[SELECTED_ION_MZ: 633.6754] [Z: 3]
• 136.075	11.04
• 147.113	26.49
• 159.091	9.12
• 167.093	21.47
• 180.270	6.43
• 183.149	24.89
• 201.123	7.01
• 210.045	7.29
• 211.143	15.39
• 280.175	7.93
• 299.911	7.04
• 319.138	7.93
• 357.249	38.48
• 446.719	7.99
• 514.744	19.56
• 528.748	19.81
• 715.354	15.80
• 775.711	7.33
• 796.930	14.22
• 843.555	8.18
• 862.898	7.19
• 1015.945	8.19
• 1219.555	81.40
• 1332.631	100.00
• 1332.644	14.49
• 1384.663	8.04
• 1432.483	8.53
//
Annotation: y(1) +K 147.113, y(3) +PL 357.249, b(8) 2+ 528.748, b(9) +Y 1219.555, b(10) +L 1332.631, b(11) 2+ +P 715.354, a(1) 167.093, a(2) 280.175, int. LP-CO 183.149, int. LP 211.143, Y immonium 136.075
Peptide: [Carbamidomethyl]-HLDDRNTFYLPIPLK
Confidence: 30%
Other possibilities: none found
Measured neutral mass: 1898.004 Da

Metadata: Biological source: Flavobacterium johnsoniae. Sample conditions: strain: CJ1827 (streptomycin-resistant derivative of ATCC 17061); material: cell lysate; medium: Casitone Yeast Extract (CYE); extract: anti-GFP co-immunoprecipitation after DSSO cross-linking. Proteins were proteolysed with trypsin. Spectra were acquired on Q Exactive Plus. Charge deconvolution was applied to those fragments whose charge was readable.